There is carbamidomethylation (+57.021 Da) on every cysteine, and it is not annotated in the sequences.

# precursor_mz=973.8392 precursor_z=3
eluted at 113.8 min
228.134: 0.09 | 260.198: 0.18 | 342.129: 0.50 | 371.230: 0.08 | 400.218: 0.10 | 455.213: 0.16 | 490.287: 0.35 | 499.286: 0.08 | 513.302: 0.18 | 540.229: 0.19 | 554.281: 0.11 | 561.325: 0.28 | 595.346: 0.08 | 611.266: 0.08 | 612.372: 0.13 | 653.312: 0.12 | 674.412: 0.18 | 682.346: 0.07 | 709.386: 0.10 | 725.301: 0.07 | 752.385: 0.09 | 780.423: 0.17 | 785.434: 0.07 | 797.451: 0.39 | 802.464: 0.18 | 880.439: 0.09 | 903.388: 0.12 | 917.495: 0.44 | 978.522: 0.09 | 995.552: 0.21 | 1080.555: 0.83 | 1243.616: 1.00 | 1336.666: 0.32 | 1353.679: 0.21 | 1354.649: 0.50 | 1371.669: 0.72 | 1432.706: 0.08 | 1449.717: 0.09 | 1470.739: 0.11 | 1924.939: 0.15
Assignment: LATNLVNAPTPEDLVQYYN[Deamidated]QLATELK (prob. 0.98)
Formula: C131H207N31O44; Theoretical neutral mass: 2918.4913 Da; Precursor mass error: +1.5 ppm; Source protein: Phosphoacetylglucosamine mutase (SMACR_05188, A0A8S8ZSI7); Residues: 96-121; Taxon: Sordaria macrospora; Precursor neutral mass: 2918.496 Da
Marked peaks:
int. NL	228.134
y2	260.198
int. PED	342.129
y3-18	371.230
b4	400.218
int. PEDL	455.213
y4	490.287
b5	513.302
int. PTPED	540.229
int. PEDLV	554.281
y5	561.325
b6-17	595.346
b6	612.372
int. PTPEDL	653.312
y6	674.412
b7-17	709.386
b8-17	780.423
y7-17	785.434
b8	797.451
y7	802.464
y8	917.495
b10-17	978.522
b10	995.552
y9	1080.555
y10	1243.616
b13	1336.666
y11-18	1353.679
y11-17	1354.649
y11	1371.669
y12	1470.739
y16	1924.939

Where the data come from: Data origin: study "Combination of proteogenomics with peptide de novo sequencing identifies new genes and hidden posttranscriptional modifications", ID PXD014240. The sample derives from Sordaria macrospora. Conditions of this sample: strain: R19027 (wild type); genotype: wild type; genome: PRJNA391581; material: mycelium; time: 7 days; medium: BMM liquid medium; method: trypsin digestion, pH 8. The proteins underwent trypsin digestion.